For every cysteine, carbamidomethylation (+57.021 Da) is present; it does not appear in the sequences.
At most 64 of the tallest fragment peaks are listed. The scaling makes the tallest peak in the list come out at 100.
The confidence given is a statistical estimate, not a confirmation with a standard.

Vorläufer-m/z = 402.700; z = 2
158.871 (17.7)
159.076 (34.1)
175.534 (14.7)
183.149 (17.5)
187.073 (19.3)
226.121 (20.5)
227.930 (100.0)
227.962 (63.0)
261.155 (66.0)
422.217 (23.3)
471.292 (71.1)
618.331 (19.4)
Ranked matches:
1. DAM[+15.9949]PINK [almost certain, 98%]
Share of listed intensity explained: 45%
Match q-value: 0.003
Precursor neutral mass: 803.385 Da
Peaks accounted for:
| m/z | ion |
|---|---|
| 261.155 | y2 |
| 471.292 | y4 |
| 618.331 | y5 |
| 187.073 | b2 |
| 159.076 | a2 |

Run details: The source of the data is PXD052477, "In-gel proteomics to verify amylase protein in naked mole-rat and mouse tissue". Species in the dataset: Mus musculus and Heterocephalus glaber. Sample details: extract: in-gel tryptic digest. The proteins underwent trypsin digestion. Acquisition: HCD on Orbitrap Exploris 480.